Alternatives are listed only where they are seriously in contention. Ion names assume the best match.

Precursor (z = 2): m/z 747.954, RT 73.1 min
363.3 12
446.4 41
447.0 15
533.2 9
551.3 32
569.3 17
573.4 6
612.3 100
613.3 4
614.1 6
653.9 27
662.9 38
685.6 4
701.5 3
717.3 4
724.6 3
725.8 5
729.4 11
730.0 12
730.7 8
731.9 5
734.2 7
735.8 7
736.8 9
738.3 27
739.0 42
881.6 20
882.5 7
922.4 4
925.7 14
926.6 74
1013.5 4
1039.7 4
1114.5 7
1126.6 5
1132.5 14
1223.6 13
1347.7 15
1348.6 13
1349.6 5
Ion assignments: 363.3 y3 | 573.4 y5 | 701.5 y6 | 926.6 y8 | 1039.7 y9 | 1126.6 y10 | 1223.6 y11 | 612.3 y11++ | 662.9 y12++ | 569.3 b6 | 922.4 b9 | 1132.5 b11 | 653.9 y12-H2O++ | 551.3 b6-H2O | 1114.5 b11-H2O | 739.0 parent-H2O++
Candidate: VATPSIPQQPIPLK(+6) (near certain, 99%)
PTMs: a heavy SILAC label on K14
Bond coverage: 8 of 13
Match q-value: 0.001
Source protein: EH domain-containing and endocytosis protein 1 (EDE1, P34216)
Position in protein: 1305-1318
Protein's organism: Saccharomyces cerevisiae
Order not shown by the fragments: V1-A2, P7-Q8, P10-I11, P12-K14

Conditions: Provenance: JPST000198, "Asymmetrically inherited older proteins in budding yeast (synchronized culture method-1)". The origin of the sample is Saccharomyces cerevisiae. Recorded for this sample: material: daughter cells; treatment: alpha-factor synchronization; time: one cell cycle after G1 release; fraction: fraction 22. Proteins were cut into peptides with trypsin. MS/MS acquired on LTQ Orbitrap. The fragment scans are low resolution (about ±0.5 m/z).